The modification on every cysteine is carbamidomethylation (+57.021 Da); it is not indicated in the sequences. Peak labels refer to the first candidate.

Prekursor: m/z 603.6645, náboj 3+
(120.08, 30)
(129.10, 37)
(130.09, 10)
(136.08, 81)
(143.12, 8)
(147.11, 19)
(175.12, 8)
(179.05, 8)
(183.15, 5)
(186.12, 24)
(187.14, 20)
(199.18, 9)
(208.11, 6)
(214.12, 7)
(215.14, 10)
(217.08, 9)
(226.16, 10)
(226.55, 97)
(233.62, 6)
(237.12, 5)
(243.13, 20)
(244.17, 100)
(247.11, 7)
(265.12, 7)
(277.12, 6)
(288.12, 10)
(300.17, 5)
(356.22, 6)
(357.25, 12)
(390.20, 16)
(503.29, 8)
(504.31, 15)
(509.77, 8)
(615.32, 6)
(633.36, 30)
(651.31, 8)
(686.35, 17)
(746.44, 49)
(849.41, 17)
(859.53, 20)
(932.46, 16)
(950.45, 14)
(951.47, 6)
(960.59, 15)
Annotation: y1 147.11, y2 244.17, y3 357.25, y4 504.31, y5 633.36, y6 746.44, y7 859.53, y8 960.59, b2 186.12, b3 300.17, b6 615.32, b7 686.35, b8 849.41, b9 950.45, y1-18 129.10, y1-17 130.09, y2-18 226.16, b9-18 932.46, TI-28 internal 187.14, NV internal 214.12, TI internal 215.14, SE internal 217.08, YT-28 internal 237.12, LE internal 243.13, YT-18 internal 247.11, YT internal 265.12, EF internal 277.12, SEA internal 288.12, ILE internal 356.22, LEF internal 390.20, ILEF internal 503.29, imm F 120.08, imm Y 136.08
First choice: GKNVSEAYTILEFLPK (99%)
Monoisotopic mass: 1807.9720 Da; Precursor mass error: -0.2 ppm; Cleavages seen: 12 of 15; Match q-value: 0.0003; Protein's organism: Fervidobacterium changbaicum; Stretches of unproven order: G1-K2, V4-E6

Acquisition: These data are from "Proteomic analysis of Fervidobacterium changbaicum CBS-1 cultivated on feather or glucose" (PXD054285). Sample source (organism): Fervidobacterium changbaicum. Sample conditions: strain: CBS-1; genome: CP026721. Enzyme: trypsin. These spectra were measured on Orbitrap Exploris 480.